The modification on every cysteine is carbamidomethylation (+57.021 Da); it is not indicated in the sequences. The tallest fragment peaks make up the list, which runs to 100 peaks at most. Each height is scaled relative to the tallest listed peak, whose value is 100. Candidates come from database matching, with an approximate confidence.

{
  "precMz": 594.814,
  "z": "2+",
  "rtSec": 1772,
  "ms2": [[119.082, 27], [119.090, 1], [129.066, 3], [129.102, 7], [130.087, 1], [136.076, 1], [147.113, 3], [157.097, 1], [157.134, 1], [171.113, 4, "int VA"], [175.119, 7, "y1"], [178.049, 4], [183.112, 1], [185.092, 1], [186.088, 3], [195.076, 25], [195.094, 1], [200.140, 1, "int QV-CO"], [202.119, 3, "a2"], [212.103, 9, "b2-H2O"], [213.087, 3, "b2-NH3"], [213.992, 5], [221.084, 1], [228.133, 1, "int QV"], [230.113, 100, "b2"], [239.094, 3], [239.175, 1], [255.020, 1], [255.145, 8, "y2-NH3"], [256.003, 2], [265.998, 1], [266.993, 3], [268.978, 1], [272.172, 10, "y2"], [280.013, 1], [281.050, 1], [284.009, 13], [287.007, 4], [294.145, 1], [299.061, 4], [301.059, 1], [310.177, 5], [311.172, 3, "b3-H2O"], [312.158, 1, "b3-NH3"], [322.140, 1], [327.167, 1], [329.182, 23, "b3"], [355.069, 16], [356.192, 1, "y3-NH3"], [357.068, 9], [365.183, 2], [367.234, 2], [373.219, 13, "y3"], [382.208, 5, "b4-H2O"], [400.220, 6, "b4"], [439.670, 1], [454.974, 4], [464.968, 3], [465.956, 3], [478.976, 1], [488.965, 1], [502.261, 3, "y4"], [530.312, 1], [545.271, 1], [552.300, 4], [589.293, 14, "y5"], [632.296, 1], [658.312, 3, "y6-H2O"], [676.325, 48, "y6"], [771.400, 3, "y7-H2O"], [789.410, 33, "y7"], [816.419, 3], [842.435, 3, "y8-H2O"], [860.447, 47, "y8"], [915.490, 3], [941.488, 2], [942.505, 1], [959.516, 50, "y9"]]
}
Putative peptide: TQVALSSETPR (prob. 99%)
Mods: none | Formula: C49H85N15O19 | Theoretical neutral mass: 1187.6146 Da | Bonds covered: 9 of 10 | Observed mass: 1187.613 Da

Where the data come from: The sample was sourced from Homo sapiens. The protein sample was treated with trypsin for digestion. Fragmentation method: HCD.